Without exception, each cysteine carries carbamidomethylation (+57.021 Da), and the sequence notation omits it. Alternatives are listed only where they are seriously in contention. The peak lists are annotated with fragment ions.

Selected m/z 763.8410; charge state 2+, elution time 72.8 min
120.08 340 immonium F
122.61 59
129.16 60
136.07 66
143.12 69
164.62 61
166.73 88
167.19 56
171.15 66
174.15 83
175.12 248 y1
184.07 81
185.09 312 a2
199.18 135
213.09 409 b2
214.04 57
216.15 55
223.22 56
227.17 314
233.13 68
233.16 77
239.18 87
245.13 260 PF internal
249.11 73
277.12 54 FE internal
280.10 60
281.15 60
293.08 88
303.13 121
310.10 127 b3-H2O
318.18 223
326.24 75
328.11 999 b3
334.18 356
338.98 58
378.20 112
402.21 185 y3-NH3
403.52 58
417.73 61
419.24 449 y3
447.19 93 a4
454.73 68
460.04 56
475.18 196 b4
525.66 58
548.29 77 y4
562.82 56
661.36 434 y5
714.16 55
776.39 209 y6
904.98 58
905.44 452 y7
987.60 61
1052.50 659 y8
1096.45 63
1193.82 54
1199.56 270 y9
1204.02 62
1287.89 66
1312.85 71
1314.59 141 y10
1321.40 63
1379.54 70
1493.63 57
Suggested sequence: N[Deamidated]PDFFEDLEPFR (confident, 99%)
PTMs: deamidation on N1
Formula: C71H95N15O23
Calculated monoisotopic mass: 1525.6725 Da
Precursor mass error: -3.3 ppm
Intensity explained: 61%
Protein's organism: Homo sapiens
Measured neutral mass: 1525.667 Da
Residues whose order the peaks leave open: N1-P2, P10-F11

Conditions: Sample from Homo sapiens. Recorded for this sample: clinical group: histologically normal; time: adult; material: liver; extract: basic reversed-phase peptide fractionation; method: basic reversed-phase fractionation, LTQ Orbitrap Velos; fraction: 15. For these spectra the fragmentation method was HCD.